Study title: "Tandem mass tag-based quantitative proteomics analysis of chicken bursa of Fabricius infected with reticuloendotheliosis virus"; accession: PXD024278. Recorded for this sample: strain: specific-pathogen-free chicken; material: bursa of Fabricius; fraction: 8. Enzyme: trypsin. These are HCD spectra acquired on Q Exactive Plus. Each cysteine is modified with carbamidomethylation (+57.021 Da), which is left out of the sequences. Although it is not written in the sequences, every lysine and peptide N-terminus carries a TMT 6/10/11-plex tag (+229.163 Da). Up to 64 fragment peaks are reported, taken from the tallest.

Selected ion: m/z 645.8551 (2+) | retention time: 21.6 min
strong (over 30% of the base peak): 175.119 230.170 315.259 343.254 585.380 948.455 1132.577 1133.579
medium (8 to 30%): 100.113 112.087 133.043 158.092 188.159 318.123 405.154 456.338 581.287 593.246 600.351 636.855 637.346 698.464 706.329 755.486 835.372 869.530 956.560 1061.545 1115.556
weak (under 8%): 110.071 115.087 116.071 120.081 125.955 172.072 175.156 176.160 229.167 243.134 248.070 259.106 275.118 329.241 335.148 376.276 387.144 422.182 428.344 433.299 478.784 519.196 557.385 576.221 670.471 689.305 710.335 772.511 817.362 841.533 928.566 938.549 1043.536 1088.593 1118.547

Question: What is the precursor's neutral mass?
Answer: 1289.696 Da; that is (m/z − 1.00728) times 2.

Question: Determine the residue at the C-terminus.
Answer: Residue: arginine (R).

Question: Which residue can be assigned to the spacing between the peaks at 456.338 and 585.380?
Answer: Spacing 129.042 -> glutamate (E), residue mass 129.043.

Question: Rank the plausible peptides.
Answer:
* LIEIGNSCR | very high, 99%

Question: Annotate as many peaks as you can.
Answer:
mz,ion
112.087,immonium R-NH3
133.043,immonium C(cam)
158.092,y1-NH3
172.072,internal-GN
175.119,y1
230.170,tag ion
243.134,internal-IE
248.070,internal-SC
259.106,internal-GNS
315.259,a1
318.123,y2-NH3
335.148,y2
343.254,b1
405.154,y3-NH3
422.182,y3
428.344,a2
456.338,b2
519.196,y4-NH3
557.385,a3
576.221,y5-NH3
585.380,b3
593.246,y5
636.855,precursor-H2O++
637.346,precursor-NH3++
670.471,a4
689.305,y6-NH3
698.464,b4
706.329,y6
755.486,b5
817.362,y7-H2O
835.372,y7
841.533,a6
869.530,b6
928.566,a7
938.549,b7-H2O
948.455,y8
956.560,b7

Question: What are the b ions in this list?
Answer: b1, b2, b3, b4, b5, b6 and b7.

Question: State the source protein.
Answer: Kinesin-like protein KIF2A (KIF2A, Q5ZKV8), residues 413 to 421.